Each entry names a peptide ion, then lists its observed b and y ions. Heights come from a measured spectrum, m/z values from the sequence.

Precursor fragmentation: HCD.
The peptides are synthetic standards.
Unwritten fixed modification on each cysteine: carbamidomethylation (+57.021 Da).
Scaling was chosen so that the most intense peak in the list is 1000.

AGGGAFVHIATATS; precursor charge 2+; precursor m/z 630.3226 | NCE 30
```text
106.050|80 [y1]
129.066|240 [b2]
186.087|110 [b3]
207.098|1000 [y2]
243.109|330 [b4]
278.135|30 [y3]
314.146|280 [b5]
379.182|40 [y4]
405.716|90 [b9^2+]
441.235|150 [b10^2+]
461.214|150 [b6]
491.759|100 [b11^2+]
509.272|30 [y10^2+]
527.277|50 [b12^2+]
560.283|90 [b7]
577.801|50 [b13^2+]
697.342|310 [b8]
700.362|150 [y7]
799.431|80 [y8]
810.426|490 [b9]
881.463|560 [b10]
946.499|130 [y9]
982.510|190 [b11]
1017.536|50 [y10]
1053.548|380 [b12]
1131.579|50 [y12]
1188.601|30 [y13]
```

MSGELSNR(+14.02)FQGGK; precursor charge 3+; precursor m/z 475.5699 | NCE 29
```text
147.113|40 [y1]
204.134|30 [y2]
219.080|60 [b2]
261.156|70 [y3]
389.214|10 [y4]
454.241|80 [y8^2+]
510.783|140 [y9^2+]
536.283|20 [y5]
575.304|90 [y10^2+]
603.815|490 [y11^2+]
647.331|1000 [y12^2+]
706.399|10 [y6]
820.442|20 [y7]
907.474|60 [y8]
1020.559|20 [y9]
```

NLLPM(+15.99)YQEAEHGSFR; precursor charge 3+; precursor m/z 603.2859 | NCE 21
```text
228.134|160 [b2]
341.218|210 [b3]
603.300|140 [y5]
734.320|1000 [y12^2+]
790.862|210 [y13^2+]
```

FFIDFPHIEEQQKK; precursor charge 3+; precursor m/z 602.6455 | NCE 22
```text
147.113|10 [y1]
295.144|380 [b2]
408.228|30 [b3]
520.280|20 [y8^2+]
523.255|10 [b4]
568.807|80 [y9^2+]
642.341|130 [y10^2+]
699.854|310 [y11^2+]
756.396|1000 [y12^2+]
829.930|140 [y13^2+]
```

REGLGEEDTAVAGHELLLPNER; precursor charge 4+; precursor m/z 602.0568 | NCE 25
```text
175.119|24 [y1]
258.132|305 [y4^2+]
314.674|49 [y5^2+]
443.699|37 [b8^2+]
456.257|98 [b4]
494.223|207 [b9^2+]
513.278|37 [b5]
515.257|939 [y4]
529.741|24 [b10^2+]
560.809|37 [y9^2+]
589.320|122 [y10^2+]
593.295|183 [b17^3+]
624.838|329 [y11^2+]
628.341|171 [y5]
642.321|183 [b6]
674.373|622 [y12^2+]
709.891|427 [y13^2+]
741.425|110 [y6]
760.415|268 [y14^2+]
771.363|98 [b7]
776.355|232 [b15^2+]
817.928|244 [y15^2+]
832.897|402 [b16^2+]
886.390|122 [b8]
889.439|1000 [b17^2+]
945.981|171 [b18^2+]
987.438|37 [b9]
1058.475|110 [b10]
```

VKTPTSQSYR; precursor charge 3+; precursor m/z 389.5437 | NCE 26
```text
175.119|940 [y1]
228.171|120 [b2]
320.656|50 [y5^2+]
329.218|90 [b3]
338.182|200 [y2]
419.706|220 [y7^2+]
425.214|1000 [y3]
426.271|50 [b4]
470.230|240 [y8^2+]
534.278|330 [y9^2+]
553.273|490 [y4]
640.305|500 [y5]
741.353|100 [y6]
838.405|190 [y7]
939.453|50 [y8]
```

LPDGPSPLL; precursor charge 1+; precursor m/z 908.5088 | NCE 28
```text
211.144|160 [b2]
245.186|10 [y2]
326.171|40 [b3]
342.239|570 [y3]
383.193|90 [b4]
429.271|40 [y4]
480.245|70 [b5]
526.324|290 [y5]
567.277|880 [b6]
583.345|370 [y6]
664.330|190 [b7]
698.372|120 [y7]
777.414|850 [b8]
795.425|1000 [y8]
```

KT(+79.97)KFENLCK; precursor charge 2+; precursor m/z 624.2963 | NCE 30
```text
147.113|273 [y1]
307.143|515 [y2]
310.116|151 [b2]
420.228|121 [y3]
469.742|212 [y7^2+]
534.270|273 [y4]
663.313|242 [y5]
810.381|879 [y6]
938.476|1000 [y7]
941.449|91 [b7]
```

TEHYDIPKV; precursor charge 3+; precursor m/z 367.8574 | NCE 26
```text
118.086|90 [y1]
172.121|130 [y3^2+]
246.181|260 [y2]
323.627|190 [b5^2+]
343.234|1000 [y3]
367.708|10 [y6^2+]
368.156|270 [b3]
436.237|70 [y7^2+]
456.318|80 [y4]
492.743|40 [b8^2+]
500.759|130 [y8^2+]
531.220|50 [b4]
571.345|70 [y5]
646.247|730 [b5]
734.408|90 [y6]
759.331|80 [b6]
```

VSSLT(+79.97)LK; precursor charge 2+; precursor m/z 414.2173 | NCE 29
```text
147.113|150 [y1]
187.108|380 [b2]
260.197|230 [y2]
441.211|40 [y3]
554.295|30 [y4]
641.327|480 [y5]
728.359|1000 [y6]
```